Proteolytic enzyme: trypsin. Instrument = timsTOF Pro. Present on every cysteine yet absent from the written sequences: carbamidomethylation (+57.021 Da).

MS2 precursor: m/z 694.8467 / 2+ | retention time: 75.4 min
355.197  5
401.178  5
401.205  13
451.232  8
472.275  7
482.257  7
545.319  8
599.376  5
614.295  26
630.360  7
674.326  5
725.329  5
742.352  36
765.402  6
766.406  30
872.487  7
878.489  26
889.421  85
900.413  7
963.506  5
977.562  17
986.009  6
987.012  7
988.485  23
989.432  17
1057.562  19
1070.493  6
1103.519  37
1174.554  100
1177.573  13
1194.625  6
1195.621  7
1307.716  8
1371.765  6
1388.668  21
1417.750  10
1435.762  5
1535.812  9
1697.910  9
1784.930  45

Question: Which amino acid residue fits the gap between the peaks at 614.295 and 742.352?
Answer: They sit 128.057 apart, and that matches glutamine (Q) (residue mass 128.059).

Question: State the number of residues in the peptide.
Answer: Residues: 11.

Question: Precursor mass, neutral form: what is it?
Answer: M = (m/z − 1.00728) × 2 = 1387.679 Da.

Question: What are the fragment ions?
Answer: y3 +EFR = 451.232 | y4 +Y = 614.295 | y5 +Q = 742.352 | y6 +F = 889.421 | y7 +V = 988.485 | y8 +D = 1103.519 | y9 +A = 1174.554 | b4 = 401.205 | y5-NH3 = 725.329 | b5-H2O = 482.257

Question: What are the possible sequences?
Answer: TIADVFQYEFR
Posterior probability: 99%

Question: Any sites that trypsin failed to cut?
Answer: The peptide contains none.

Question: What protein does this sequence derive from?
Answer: Uncharacterized protein (XAT740_LOCUS35635, A0A815N0H5, Adineta ricciae), residues 252 to 262 (shared; other genes: 1).